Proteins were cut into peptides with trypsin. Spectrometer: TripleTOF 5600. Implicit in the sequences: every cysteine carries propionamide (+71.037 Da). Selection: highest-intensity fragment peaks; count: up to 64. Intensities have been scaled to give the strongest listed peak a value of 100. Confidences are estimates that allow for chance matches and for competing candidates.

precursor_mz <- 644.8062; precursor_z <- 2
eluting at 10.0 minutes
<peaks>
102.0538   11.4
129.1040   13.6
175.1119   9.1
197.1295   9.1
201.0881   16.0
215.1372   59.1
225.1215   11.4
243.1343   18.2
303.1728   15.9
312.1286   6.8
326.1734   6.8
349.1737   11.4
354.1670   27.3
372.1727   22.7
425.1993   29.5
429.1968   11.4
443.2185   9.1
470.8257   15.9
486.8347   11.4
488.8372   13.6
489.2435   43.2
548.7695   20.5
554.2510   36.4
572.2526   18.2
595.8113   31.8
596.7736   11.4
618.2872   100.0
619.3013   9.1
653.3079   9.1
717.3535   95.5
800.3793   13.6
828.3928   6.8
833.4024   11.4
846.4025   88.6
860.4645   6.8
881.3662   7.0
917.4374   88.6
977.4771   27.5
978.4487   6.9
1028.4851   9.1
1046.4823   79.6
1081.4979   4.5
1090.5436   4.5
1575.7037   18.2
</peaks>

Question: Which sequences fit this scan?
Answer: ELEAEVEGEQR
Estimated confidence: almost certain
Competing matches: none

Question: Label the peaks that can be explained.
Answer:
ion	m/z
a_1	102.0538
int(EA)	201.0881
a_2	215.1372
b_2-H2O	225.1215
b_2	243.1343
y_2	303.1728
b_3-H2O	354.1670
b_3	372.1727
b_4-H2O	425.1993
int(EAEV)	429.1968
b_4	443.2185
y_4	489.2435
b_5-H2O	554.2510
b_5	572.2526
y_5	618.2872
b_6-H2O	653.3079
y_6	717.3535
b_7	800.3793
y_7-H2O	828.3928
y_7	846.4025
y_8	917.4374
y_9	1046.4823